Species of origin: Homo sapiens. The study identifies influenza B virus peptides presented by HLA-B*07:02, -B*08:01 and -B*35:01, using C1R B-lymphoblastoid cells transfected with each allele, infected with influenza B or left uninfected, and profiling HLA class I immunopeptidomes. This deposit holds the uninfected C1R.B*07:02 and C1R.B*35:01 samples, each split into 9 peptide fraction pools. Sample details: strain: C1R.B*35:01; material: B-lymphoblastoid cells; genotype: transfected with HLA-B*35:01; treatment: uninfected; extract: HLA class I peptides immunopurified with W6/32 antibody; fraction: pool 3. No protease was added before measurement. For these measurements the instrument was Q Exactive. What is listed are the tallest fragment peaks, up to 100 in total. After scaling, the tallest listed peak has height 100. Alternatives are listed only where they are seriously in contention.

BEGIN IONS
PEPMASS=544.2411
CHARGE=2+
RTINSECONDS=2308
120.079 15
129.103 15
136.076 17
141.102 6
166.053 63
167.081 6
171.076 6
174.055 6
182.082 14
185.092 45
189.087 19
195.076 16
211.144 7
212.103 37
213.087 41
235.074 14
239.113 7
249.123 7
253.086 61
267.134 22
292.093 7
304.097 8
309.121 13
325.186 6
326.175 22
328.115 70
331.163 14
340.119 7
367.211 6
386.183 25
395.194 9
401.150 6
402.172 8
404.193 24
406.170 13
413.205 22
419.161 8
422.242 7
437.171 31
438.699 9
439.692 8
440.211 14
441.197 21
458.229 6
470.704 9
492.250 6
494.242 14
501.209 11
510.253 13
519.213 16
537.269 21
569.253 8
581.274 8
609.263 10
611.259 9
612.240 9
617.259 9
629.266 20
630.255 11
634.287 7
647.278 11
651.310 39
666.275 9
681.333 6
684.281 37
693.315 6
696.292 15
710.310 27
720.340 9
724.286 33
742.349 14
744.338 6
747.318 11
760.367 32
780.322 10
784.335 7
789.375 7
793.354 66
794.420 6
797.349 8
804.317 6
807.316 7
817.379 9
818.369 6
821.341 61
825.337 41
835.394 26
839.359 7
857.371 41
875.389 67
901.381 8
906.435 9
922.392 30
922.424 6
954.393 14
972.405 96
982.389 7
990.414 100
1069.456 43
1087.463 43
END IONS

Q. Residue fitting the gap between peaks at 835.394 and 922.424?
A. The gap comes to 87.030. The residue that fits is serine (S), residue mass 87.032.

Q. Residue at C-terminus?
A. Methionine, symbol M.

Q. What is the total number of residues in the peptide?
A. The peptide is 10 residues long.

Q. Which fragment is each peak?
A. y1 +M[Oxidation] at 166.053; y2 +S at 253.086; y3 +S at 340.119; y4 +P at 437.171; b2 +NP at 212.103; b6 at 651.310; b8 +PS at 835.394; b9 +S at 922.424; y2-CH4SO at 189.087; y2-H2O at 235.074; y4-H2O at 419.161; y6-H2O at 647.278; b2-NH3 at 195.076; b3-NH3 at 309.121; b4-NH3 at 406.170; b6-NH3 at 634.287; b8-H2O at 817.379; b8-NH3 at 818.369

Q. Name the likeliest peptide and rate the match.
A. NPNPIDPSSM[Oxidation]
Probability correct: 99%